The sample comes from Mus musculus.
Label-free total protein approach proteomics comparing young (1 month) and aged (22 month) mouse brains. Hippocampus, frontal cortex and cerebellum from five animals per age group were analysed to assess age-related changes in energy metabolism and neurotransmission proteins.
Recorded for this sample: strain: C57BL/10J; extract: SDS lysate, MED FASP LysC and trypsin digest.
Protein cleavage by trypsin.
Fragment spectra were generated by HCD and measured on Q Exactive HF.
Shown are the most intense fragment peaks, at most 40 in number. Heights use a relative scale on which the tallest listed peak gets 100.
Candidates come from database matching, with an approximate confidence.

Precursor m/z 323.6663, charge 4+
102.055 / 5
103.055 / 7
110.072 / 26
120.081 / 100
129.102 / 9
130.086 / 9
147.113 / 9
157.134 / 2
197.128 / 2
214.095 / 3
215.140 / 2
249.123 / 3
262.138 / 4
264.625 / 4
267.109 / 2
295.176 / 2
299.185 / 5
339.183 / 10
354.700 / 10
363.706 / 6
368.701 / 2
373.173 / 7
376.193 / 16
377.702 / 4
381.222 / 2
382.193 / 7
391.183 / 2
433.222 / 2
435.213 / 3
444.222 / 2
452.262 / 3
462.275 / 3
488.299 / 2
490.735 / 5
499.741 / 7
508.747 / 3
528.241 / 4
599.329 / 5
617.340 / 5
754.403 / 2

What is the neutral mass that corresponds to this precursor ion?
A neutral mass of 1290.636 Da follows from (m/z − 1.00728) × 4.

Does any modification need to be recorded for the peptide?
No, nothing to report.

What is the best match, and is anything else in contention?
FELRAFHEDK (prob. 98%)

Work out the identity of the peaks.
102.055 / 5 [imm. E]
103.055 / 7 [n/a]
110.072 / 26 [imm. H]
120.081 / 100 [imm. F]
129.102 / 9 [y1-H2O]
130.086 / 9 [y1-NH3]
147.113 / 9 [y1]
157.134 / 2 [n/a]
197.128 / 2 [n/a]
214.095 / 3 [n/a]
215.140 / 2 [n/a]
249.123 / 3 [a2]
262.138 / 4 [y2]
264.625 / 4 [y4++]
267.109 / 2 [internal HE]
295.176 / 2 [n/a]
299.185 / 5 [n/a]
339.183 / 10 [y8+++]
354.700 / 10 [n/a]
363.706 / 6 [n/a]
368.701 / 2 [n/a]
373.173 / 7 [y3-H2O]
376.193 / 16 [n/a]
377.702 / 4 [n/a]
381.222 / 2 [n/a]
382.193 / 7 [y9+++]
391.183 / 2 [y3]
433.222 / 2 [n/a]
435.213 / 3 [n/a]
444.222 / 2 [n/a]
452.262 / 3 [n/a]
462.275 / 3 [n/a]
488.299 / 2 [internal LRAF]
490.735 / 5 [n/a]
499.741 / 7 [n/a]
508.747 / 3 [n/a]
528.241 / 4 [y4]
599.329 / 5 [b5-H2O]
617.340 / 5 [b5]
754.403 / 2 [n/a]

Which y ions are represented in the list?
y1, y2, y3, y4, y8 and y9.

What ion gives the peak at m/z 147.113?
m/z 147.113 is identified as y1, representing the last residue (K), charge 1+.